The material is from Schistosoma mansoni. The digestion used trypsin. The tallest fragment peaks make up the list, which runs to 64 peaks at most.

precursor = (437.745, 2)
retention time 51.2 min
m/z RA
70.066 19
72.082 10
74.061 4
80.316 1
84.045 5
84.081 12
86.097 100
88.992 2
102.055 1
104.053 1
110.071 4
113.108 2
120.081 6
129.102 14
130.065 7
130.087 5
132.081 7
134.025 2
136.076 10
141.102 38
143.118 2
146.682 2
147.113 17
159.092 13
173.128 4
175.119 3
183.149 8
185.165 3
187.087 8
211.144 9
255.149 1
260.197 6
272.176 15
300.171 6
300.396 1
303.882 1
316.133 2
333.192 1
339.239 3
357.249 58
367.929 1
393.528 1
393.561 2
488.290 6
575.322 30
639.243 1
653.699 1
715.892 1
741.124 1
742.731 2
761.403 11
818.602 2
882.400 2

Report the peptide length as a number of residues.
7 residues.

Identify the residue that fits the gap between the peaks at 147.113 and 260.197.
The interval measures 113.084 and matches leucine or isoleucine (L/I), residue mass 113.084.

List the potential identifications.
LWSMPLK 0.99

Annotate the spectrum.
147.113 (y1), 260.197 (y2), 357.249 (y3), 488.290 (y4), 575.322 (y5), 761.403 (y6), 300.171 (b2), 129.102 (y1-H2O), 130.087 (y1-NH3), 339.239 (y3-H2O), 272.176 (a2), 183.149 (int PL-CO), 211.144 (int PL), 316.133 (int SMP), 70.066 (immonium P), 84.081 (immonium K-NH3), 86.097 (immonium L/I), 104.053 (immonium M), 159.092 (immonium W)

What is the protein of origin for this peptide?
TROVE domain-containing protein (A0A5K4F375), residues 2823 to 2829; it is shared, with other genes numbering 2.

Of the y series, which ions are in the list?
y1, y2, y3, y4, y5 and y6.

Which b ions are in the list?
b2.

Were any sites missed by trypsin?
None were missed.